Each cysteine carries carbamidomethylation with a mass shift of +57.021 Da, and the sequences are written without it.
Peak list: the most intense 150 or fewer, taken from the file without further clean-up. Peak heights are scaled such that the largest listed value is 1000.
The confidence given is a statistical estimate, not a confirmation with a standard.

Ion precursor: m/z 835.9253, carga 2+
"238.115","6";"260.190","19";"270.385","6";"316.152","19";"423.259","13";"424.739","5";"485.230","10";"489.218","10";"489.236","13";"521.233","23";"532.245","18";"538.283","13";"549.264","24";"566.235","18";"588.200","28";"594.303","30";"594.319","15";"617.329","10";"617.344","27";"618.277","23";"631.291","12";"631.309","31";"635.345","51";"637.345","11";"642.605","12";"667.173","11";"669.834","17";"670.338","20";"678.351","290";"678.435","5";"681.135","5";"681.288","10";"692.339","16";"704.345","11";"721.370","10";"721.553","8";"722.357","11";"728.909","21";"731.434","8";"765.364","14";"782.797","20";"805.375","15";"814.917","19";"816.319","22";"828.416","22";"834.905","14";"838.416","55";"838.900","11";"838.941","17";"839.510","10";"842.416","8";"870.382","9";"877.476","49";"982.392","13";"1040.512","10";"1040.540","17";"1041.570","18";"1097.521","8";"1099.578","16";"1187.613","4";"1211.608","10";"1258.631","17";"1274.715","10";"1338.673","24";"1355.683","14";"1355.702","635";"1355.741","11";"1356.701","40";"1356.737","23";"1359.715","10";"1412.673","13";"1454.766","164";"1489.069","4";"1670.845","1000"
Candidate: TDVPAFYNKPDYIK
ID confidence: firm
Alternatives: none found
Modified residues: none | Molecular formula: C79H115N17O23 | Calculated mass: 1669.8352 Da | Error: +0.5 ppm | Explained intensity: 76% | Backbone bonds with an ion: 9 of 13 | Peptide ends: one end was not made by the enzyme | Order not fixed by the main ion series: T1-D2, N8-K9, Y12-K14
Annotated peaks: y3 = 423.259; y4 = 538.283; y5 = 635.345; y7 = 877.476; y8 = 1040.540; y9 = 1187.613; y9 2+ = 594.303; y10 = 1258.631; y11 = 1355.702; y11 2+ = 678.351; y12 = 1454.766; b3 = 316.152; b6 = 631.309; y5-H2O = 617.329; y11-NH3 = 1338.673; y11-NH3 2+ = 669.834; precursor = 1670.845; internal-PDYI = 489.236; internal-PAFYNK = 721.370; y11-NH3 2+ isotope = 670.338; y11 isotope = 1356.701

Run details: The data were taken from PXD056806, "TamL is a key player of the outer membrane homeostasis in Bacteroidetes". The sample material stems from Flavobacterium johnsoniae. Experimental condition: medium: CYE medium. Protease for the digest: trypsin. Which instrument? timsTOF Pro.